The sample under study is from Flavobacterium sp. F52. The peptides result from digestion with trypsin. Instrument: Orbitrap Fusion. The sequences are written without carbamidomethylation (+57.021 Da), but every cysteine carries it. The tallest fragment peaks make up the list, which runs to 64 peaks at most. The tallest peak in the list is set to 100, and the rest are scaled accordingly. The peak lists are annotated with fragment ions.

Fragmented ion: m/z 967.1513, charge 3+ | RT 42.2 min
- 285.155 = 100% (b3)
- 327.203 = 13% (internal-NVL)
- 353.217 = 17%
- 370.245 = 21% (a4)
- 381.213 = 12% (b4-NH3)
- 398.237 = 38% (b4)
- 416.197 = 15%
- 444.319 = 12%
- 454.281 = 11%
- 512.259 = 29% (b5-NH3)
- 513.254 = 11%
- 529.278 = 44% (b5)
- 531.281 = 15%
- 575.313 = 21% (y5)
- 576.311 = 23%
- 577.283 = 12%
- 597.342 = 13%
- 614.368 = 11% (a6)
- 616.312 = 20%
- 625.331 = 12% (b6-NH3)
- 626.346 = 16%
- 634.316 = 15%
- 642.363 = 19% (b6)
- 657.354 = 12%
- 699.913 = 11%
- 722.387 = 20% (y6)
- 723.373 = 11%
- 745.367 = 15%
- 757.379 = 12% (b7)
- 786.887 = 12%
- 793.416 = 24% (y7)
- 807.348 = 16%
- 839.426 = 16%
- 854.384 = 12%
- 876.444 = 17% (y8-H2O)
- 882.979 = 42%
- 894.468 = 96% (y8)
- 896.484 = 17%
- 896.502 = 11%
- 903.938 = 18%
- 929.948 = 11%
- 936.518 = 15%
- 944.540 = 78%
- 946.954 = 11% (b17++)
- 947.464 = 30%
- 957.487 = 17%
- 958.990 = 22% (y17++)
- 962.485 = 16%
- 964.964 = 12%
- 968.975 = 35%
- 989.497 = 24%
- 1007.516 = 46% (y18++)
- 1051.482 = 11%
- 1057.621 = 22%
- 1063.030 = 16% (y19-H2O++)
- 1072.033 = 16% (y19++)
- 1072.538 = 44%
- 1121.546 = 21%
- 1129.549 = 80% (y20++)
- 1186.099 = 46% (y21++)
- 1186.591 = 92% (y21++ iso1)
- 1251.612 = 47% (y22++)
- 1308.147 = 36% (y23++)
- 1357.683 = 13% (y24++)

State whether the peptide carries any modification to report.
No modifications to list.

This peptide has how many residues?
A total of 26 residues.

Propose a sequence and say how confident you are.
ANVLMLDEPTNHLDLESITAFNNSLK
Match confidence: very strong
Probably co-isolated: GLYNSVELLGNTEVILAK (2+), giving y4 (444.319); b6 (634.316); y9 (944.540); y10 (1057.621)